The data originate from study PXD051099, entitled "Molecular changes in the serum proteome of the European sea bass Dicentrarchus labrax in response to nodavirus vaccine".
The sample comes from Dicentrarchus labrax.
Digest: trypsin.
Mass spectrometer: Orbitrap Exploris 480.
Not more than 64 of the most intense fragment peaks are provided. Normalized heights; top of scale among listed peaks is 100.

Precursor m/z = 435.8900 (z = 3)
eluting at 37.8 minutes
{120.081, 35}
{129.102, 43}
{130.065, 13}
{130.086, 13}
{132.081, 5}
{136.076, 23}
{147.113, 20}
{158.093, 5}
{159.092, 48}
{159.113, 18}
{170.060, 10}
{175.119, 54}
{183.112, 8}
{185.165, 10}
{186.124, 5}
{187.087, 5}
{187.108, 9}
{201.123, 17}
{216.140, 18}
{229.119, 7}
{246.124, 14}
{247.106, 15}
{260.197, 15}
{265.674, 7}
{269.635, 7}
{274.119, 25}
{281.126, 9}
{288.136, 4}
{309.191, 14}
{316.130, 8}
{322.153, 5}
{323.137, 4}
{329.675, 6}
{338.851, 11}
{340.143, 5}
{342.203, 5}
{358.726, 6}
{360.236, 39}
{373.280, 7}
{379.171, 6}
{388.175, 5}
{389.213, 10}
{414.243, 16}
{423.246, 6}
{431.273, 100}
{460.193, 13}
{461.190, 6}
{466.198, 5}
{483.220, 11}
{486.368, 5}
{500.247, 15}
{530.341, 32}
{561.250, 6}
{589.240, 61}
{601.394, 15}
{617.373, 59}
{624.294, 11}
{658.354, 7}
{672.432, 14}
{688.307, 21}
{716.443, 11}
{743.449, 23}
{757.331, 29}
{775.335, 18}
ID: (-17.03)-QYWEVSVAGKR [firm]
PTMs: cyclisation to pyroglutamate on the N-terminus
Chemical formula: C60H88N16O17
Intensity explained: 48%
Bond coverage: 7 of 10
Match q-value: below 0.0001
Source protein: B30.2/SPRY domain-containing protein (si:ch211-14a17.10, A0A8P4GA14)
Location: 1452-1462
Organism: Dicentrarchus labrax
Precursor neutral mass: 1304.648 Da
Matched peaks:
| m/z | ion |
|---|---|
| 136.076 | Y immonium |
| 158.093 | y1-17 |
| 159.092 | W immonium |
| 159.113 | int. VS-28 |
| 175.119 | y1 |
| 186.124 | int. GK |
| 187.108 | int. VS |
| 201.123 | int. EV-28 |
| 216.140 | y4^2 |
| 229.119 | int. EV |
| 247.106 | a2 |
| 265.674 | y5^2 |
| 288.136 | int. WE-28 |
| 309.191 | y6^2 |
| 316.130 | int. WE |
| 358.726 | y7^2 |
| 360.236 | y3 |
| 414.243 | y4-17 |
| 423.246 | y8^2 |
| 431.273 | y4 |
| 530.341 | y5 |
| 617.373 | y6 |
| 716.443 | y7 |
Probable co-eluting peptide: KDQQMADLILK [z=3] - y1 147.113, y2 260.197, y3 373.280, y4 486.368, b4 500.247, y5 601.394, y6 672.432